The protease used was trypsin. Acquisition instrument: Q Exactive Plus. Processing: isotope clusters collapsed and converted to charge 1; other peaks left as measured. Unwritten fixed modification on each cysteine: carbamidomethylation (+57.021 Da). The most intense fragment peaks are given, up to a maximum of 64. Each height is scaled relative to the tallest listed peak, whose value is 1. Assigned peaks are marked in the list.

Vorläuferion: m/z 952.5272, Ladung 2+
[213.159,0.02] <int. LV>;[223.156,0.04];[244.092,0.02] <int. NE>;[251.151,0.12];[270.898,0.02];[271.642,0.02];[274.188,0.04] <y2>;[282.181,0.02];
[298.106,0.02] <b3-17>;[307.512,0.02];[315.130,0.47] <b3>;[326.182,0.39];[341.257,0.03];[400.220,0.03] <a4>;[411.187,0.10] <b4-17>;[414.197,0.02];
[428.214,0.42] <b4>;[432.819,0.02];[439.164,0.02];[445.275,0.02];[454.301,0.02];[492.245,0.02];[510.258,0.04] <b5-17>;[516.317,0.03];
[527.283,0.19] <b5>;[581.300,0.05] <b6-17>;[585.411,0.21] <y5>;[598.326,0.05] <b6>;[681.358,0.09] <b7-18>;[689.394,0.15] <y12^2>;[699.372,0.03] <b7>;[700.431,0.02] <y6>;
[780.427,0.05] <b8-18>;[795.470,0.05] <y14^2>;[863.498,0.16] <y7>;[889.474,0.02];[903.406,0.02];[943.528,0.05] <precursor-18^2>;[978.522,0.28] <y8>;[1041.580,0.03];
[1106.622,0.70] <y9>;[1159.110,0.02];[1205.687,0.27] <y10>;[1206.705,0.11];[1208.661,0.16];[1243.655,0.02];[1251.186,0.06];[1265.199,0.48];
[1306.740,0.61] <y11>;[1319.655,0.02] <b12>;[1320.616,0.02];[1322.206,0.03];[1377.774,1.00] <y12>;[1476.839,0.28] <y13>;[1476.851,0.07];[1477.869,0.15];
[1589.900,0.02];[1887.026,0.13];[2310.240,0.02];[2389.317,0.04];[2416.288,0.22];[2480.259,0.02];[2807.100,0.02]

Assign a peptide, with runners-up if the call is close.
* ANELVATVKDYDVIVVR [99%]

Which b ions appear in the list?
b3, b4, b5, b6, b7 and b12.